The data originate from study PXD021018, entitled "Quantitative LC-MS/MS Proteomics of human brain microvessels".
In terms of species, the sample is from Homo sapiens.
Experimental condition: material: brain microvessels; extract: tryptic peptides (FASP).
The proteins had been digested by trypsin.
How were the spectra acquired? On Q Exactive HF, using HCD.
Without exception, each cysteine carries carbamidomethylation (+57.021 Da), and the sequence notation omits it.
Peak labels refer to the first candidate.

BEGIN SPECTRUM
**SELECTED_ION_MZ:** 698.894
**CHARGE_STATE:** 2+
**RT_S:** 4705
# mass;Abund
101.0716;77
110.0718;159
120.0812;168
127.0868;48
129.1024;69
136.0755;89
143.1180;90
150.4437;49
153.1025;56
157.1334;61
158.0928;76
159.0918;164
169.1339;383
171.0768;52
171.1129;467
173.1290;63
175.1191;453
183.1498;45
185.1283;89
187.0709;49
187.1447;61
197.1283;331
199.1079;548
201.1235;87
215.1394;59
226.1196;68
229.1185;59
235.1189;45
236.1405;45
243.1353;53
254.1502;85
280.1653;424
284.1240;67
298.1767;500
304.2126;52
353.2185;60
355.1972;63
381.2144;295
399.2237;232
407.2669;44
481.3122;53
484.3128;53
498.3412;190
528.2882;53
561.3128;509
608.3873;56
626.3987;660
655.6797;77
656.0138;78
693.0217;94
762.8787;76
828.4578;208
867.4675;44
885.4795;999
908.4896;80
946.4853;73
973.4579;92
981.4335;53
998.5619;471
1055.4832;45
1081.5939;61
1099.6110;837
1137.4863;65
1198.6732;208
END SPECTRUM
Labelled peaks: {"imm(Q)": 101.0716, "y1-17": 158.0928, "int. PV-28": 169.1339, "a2": 171.1129, "int. VT-28": 173.1290, "y1": 175.1191, "int. TL-28": 187.1447, "int. PV": 197.1283, "b2": 199.1079, "int. VT": 201.1235, "int. TL": 215.1394, "int. QP": 226.1196, "b3-18": 280.1653, "b3": 298.1767, "b4-18": 381.2144, "b4": 399.2237, "y4-17": 481.3122, "y4": 498.3412, "y5": 626.3987, "y7": 828.4578, "y8-18": 867.4675, "y8": 885.4795, "y9": 998.5619, "y10-18": 1081.5939, "y10": 1099.6110, "y11": 1198.6732}
Putative peptide: TPVTLGSDQPLLR
Conf.: 0.99
Modifications: none; Calculated mass: 1395.7722 Da; Backbone bonds with an ion: 8 of 12; Taxon: Homo sapiens; Neutral mass: 1395.773 Da; Order not fixed by the main ion series: T1-P2, S7-D8, P10-L12